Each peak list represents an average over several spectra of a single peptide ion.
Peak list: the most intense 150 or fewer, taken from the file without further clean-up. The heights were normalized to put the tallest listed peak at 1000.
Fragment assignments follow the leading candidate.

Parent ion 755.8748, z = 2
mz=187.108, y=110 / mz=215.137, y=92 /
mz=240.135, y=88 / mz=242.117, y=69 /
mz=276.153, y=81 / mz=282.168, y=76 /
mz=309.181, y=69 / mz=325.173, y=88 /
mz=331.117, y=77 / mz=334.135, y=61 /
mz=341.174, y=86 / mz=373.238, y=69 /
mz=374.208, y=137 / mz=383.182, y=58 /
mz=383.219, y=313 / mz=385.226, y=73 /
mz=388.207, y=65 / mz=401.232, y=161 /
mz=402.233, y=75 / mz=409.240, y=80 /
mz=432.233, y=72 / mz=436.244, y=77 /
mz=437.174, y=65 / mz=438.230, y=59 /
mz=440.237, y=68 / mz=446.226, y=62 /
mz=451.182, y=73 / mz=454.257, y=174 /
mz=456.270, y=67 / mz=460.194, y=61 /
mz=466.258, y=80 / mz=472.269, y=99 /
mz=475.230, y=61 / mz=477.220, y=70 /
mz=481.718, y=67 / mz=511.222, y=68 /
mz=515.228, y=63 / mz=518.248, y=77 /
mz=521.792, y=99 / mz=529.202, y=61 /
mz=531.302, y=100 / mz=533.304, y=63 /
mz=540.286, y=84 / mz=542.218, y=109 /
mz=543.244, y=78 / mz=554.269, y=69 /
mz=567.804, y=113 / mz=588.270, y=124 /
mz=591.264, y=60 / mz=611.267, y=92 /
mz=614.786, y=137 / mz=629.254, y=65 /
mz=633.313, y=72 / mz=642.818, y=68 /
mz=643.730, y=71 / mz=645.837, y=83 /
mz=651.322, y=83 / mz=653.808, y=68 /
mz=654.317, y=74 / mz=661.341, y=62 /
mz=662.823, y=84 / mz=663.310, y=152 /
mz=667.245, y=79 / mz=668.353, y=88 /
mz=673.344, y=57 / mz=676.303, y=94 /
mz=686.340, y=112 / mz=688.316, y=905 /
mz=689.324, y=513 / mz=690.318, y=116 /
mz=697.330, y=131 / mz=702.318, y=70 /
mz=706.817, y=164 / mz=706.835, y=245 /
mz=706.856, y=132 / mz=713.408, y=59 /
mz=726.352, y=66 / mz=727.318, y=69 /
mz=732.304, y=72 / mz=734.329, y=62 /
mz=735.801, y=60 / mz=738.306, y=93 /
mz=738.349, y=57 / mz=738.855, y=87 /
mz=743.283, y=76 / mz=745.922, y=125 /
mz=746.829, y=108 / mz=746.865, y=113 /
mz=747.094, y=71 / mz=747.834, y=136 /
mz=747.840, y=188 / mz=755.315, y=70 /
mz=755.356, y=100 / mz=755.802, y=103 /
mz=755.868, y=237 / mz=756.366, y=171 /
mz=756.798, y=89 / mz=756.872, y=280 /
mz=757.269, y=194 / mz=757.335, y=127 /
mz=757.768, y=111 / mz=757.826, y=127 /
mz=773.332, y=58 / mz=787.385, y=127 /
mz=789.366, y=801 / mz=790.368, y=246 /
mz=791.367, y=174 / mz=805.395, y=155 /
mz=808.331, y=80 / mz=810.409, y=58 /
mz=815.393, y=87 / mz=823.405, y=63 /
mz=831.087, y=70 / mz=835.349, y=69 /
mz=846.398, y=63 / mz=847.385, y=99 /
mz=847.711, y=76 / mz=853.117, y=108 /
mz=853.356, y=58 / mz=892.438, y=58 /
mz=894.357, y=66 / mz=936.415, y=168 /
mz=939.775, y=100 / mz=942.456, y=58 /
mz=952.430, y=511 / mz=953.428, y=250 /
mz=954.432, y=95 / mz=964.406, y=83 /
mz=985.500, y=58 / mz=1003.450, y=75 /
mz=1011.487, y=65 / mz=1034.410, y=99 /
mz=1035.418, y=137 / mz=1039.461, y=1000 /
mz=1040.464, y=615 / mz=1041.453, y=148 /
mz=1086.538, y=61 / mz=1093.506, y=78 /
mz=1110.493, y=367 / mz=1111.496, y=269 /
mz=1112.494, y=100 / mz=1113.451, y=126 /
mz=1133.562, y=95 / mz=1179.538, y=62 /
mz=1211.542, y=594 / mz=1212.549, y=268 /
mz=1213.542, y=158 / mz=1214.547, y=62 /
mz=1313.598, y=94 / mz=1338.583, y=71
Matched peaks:
y2: 276.153
y4: 591.264
y5: 688.316
y6: 789.366
y7: 952.430
y8: 1039.461
y9: 1110.493
y10: 1211.542
y11(2+): 662.823
b2: 187.108
b4: 401.232
b5: 472.269
b8: 823.405
y8-18(2+): 511.222
y11-18(2+): 653.808
y12-18(2+): 697.330
b4-18: 383.219
b5-18: 454.257
b8-18: 805.395
a4: 373.238
p-18(2+): 746.865
p(2+): 755.868
IT internal: 215.137
PEWE internal: 542.218
b4 M+1: 402.233
y11-18(2+) M+1: 654.317
y5 M+1: 689.324
y5 M+2: 690.318
p(2+) M+1: 756.366
p(2+) M+2: 756.872
y6 M+1: 790.368
y6 M+2: 791.367
y7 M+1: 953.428
y7 M+2: 954.432
y8 M+1: 1040.464
y8 M+2: 1041.453
y9 M+1: 1111.496
y9 M+2: 1112.494
y10 M+1: 1212.549
y10 M+2: 1213.542
y10 M+3: 1214.547
Putative peptide: VSITASYTPEWEK - 99%
Mods: none; Residues whose order the peaks leave open: V1-S2, E10-W11, E12-K13

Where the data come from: Derived from Zea mays. Peptide fragmentation: CID.